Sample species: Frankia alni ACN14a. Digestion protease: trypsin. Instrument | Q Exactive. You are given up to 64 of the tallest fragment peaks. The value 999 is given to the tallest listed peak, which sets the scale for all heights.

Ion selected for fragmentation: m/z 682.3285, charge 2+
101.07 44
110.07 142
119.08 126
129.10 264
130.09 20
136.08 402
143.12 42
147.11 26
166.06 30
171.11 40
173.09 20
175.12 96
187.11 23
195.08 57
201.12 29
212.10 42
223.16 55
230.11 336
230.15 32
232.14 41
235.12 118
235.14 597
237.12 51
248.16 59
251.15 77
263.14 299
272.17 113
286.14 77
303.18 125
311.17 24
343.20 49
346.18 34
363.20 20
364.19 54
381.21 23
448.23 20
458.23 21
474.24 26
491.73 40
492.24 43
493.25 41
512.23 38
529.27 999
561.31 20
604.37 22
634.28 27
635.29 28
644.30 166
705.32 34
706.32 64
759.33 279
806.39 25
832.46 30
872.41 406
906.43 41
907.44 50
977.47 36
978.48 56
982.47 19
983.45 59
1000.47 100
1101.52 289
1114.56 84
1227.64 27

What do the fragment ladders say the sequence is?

Precursor m/z = 682.3285, charge = 2+, neutral mass = 1362.642 Da.

y series, C-terminal residue first, counted from water plus a proton (19.018):
y1 175.12: +156.10 = R
y2 232.14: +57.02 = G
y3 303.18: +71.04 = A
y5 529.27: +226.09 = tentatively E + P, order unknown
y6 644.30: +115.03 = D
y7 759.33: +115.03 = D
y8 872.41: +113.08 = L/I
y9 1000.47: +128.06 = Q
y10 1101.52: +101.05 = T
From the last y ion up to MH+: 262.13 = tentatively V + Y, order unknown

We read the b series from the N-terminus, starting from a proton (1.007):
b2 263.14: +262.13 = tentatively V + Y, order unknown
b3 364.19: +101.05 = T
b4 492.24: +128.05 = Q

These singly charged ions give only part of the sequence: {262.13}TQLDD{226.09}AGR. Read L as L or I.

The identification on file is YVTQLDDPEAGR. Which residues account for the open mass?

262.13: YV, 262.132 by calculation
226.09: PE, 226.095 by calculation
Calculated mass 1362.642 Da; observed 1362.642 Da.

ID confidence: very high
Peak labels: 101.07 is imm Q | 136.08 is imm Y | 175.12 is y_1+ | 201.12 is internal-VT | 212.10 is internal-TQ-H2O | 230.11 is internal-TQ | 232.14 is y_2+ | 235.14 is a_2+ | 263.14 is b_2+ | 303.18 is y_3+ | 343.20 is internal-TQL | 346.18 is b_3-H2O+ | 364.19 is b_3+ | 458.23 is internal-TQLD | 474.24 is b_4-H2O+ | 491.73 is y_9-H2O++ | 492.24 is b_4+ | 529.27 is y_5+ | 644.30 is y_6+ | 759.33 is y_7+ | 872.41 is y_8+ | 983.45 is y_9-NH3+ | 1000.47 is y_9+ | 1101.52 is y_10+